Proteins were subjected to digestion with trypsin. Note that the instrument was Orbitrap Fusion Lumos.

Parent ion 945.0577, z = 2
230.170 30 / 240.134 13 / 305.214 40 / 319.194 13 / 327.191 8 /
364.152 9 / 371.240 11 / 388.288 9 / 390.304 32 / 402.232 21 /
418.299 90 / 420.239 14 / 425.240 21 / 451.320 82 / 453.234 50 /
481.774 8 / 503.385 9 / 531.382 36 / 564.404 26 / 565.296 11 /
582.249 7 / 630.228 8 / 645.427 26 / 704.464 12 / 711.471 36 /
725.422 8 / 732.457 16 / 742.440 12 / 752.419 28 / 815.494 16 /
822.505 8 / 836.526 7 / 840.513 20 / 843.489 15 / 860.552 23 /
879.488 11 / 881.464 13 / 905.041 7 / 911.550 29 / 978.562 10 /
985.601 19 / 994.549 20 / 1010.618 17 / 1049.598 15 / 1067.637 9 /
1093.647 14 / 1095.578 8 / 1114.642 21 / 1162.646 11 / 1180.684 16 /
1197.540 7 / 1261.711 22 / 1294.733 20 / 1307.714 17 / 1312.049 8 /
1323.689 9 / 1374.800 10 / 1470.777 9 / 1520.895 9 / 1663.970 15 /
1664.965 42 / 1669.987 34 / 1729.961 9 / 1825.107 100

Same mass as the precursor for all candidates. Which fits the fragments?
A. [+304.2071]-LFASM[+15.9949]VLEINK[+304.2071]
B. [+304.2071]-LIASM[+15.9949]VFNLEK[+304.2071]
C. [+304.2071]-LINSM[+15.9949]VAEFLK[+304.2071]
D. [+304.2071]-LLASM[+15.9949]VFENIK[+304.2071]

Candidate C: [+304.2071]-LINSM[+15.9949]VAEFLK[+304.2071]. Matching b and y ions: 2 for A, 3 for B, 13 for C and 4 for D.

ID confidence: 99%
Matched peaks:
- 305.214: whole tag
- 390.304: a1+
- 418.299: b1+
- 451.320: y1+
- 503.385: a2+
- 531.382: b2+
- 564.404: y2+
- 645.427: b3+
- 704.464: a4+
- 711.471: y3+
- 732.457: b4+
- 815.494: b5-CH4SO+
- 822.505: y4-H2O+
- 840.513: y4+
- 879.488: b5+
- 911.550: y5+
- 978.562: b6+
- 985.601: b7-CH4SO+
- 1010.618: y6+
- 1049.598: b7+
- 1114.642: b8-CH4SO+
- 1180.684: y8-CH4SO+
- 1261.711: b9-CH4SO+
- 1294.733: y9-CH4SO+
- 1374.800: b10-CH4SO+